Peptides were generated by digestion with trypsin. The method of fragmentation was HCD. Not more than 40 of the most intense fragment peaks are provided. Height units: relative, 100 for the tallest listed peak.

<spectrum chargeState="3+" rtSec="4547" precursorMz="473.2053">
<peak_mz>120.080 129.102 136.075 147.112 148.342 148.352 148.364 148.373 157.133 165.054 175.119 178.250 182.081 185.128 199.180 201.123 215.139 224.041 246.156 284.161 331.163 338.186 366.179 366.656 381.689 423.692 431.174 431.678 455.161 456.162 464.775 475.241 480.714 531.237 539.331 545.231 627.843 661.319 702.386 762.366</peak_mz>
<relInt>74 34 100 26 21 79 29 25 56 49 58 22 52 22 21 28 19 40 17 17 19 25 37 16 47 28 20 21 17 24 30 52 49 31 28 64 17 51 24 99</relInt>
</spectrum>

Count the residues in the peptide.
Residues: 11.

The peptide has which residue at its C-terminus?
Y (tyrosine).

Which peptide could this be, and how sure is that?
DLHVEHDNEFY [high, 99%]

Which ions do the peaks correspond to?
y1 182.081 | b3 366.179 | b7^2 423.692 | b8^2 480.714 | b9^2 545.231 | a2 201.123 | a3 338.186 | immonium F 120.080 | immonium Y 136.075

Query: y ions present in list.
y1.

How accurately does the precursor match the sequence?
The deviation from the calculated m/z of 473.2055 is -0.4 ppm.

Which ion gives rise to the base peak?
The m/z 136.075 peak is immonium Y, meaning the immonium ion of tyrosine.

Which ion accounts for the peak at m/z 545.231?
Ion b9^2 is the peak at m/z 545.231: the first 9 residues (DLHVEHDNE), charge 2+.